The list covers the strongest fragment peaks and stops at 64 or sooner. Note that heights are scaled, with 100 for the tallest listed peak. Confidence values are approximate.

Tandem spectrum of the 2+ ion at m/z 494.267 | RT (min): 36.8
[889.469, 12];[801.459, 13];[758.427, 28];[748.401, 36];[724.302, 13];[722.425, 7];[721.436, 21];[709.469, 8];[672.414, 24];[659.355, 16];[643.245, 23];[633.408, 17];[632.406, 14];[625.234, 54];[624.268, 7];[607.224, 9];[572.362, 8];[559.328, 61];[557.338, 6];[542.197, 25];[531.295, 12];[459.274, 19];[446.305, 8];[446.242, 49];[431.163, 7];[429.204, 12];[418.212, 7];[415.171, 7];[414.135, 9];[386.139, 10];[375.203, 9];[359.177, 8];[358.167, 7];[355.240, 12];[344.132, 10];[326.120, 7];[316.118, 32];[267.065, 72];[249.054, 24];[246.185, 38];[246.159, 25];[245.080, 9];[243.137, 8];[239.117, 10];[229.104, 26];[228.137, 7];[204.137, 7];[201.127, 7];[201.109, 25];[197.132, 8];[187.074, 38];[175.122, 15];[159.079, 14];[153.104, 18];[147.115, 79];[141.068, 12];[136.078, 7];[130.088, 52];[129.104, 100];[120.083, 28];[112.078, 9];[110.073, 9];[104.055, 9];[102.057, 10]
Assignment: ADELIAEAR (prob. 99%)
PTMs: none; Intensity explained: 24%; Bond coverage: 7 of 8; Protein match: 2'3' and 3'5' cyclic nucleotide monophosphates phosphodiesterase involved in biofilm formation (pdeB, A0A1D2KHD5); Stretches of unproven order: A1-D2
Peak labels: 102.057: imm(E), 159.079: a2+, 175.122: y1+, 187.074: b2+, 246.159: y2+, 316.118: b3+, 358.167: DEL internal, 375.203: y3+, 429.204: b4+, 446.242: y4+, 559.328: y5+, 672.414: y6+, 801.459: y7+

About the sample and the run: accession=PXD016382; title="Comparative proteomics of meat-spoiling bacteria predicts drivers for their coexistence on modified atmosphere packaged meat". Sample conditions: material: bacterial cells; medium: meat simulation medium; time: exponential growth phase. Proteins were cut into peptides with trypsin. Instrument used: Q Exactive HF-X. Fragmentation used: HCD.